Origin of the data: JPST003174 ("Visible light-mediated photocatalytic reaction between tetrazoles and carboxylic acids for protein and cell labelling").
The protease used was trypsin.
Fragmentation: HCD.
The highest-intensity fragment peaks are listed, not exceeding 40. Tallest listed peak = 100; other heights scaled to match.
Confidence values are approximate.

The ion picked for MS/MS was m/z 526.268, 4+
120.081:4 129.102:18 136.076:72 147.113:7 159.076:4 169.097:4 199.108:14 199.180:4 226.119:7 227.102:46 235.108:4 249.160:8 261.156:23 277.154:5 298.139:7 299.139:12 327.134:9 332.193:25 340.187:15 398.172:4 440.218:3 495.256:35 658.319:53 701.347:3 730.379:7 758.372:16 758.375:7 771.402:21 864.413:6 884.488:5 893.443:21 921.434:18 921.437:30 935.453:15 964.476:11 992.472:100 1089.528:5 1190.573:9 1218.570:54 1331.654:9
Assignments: {"y1": 147.113, "y2": 261.156, "y3": 332.193, "y4": 495.256, "y5": 658.319, "y6": 771.402, "y7": 884.488, "b5": 758.372, "b6": 921.437, "b7": 992.472, "b8": 1089.528, "b9": 1218.570, "b10": 1331.654, "y1-H2O": 129.102, "a5": 730.379, "a6": 893.443, "a7": 964.476, "a9": 1190.573, "int(AP)": 169.097, "int(PE-CO)": 199.108, "int(PE)": 227.102, "int(YA)": 235.108, "int(LY-CO)": 249.160, "int(LY)": 277.154, "int(APE)": 298.139, "int(YY-CO)": 299.139, "int(YY)": 327.134, "int(PEL)": 340.187, "int(YYA)": 398.172, "int(LYY)": 440.218, "immonium F": 120.081, "immonium Y": 136.076}
Candidate sequences:
#1 (cam)-RHPYFYAPELLYYANK (prob. 0.45)
#2 RH(cam)PYFYAPELLYYANK (prob. 0.25)
#3 another sequence or form (prob. 0.30)
Too few site-determining ions to place the modification firmly.
Observed mass: 2101.043 Da